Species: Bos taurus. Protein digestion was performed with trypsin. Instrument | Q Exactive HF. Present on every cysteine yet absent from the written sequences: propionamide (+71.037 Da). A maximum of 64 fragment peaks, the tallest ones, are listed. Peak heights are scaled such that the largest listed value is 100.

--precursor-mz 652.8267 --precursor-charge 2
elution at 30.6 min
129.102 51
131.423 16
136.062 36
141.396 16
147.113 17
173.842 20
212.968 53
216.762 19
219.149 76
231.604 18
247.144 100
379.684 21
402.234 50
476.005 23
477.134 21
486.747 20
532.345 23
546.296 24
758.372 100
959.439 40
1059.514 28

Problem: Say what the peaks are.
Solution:
- 147.113: y1
- 402.234: y4
- 546.296: y6
- 758.372: y8
- 379.684: y8 2+
- 959.439: y10
- 247.144: b2
- 129.102: y1-H2O
- 219.149: a2

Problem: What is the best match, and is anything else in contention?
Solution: VFVSNPDGSPASK [99%]

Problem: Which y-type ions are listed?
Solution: y1, y4, y6, y8 and y10.

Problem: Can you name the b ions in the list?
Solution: b2.

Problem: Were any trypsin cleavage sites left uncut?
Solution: No site was missed.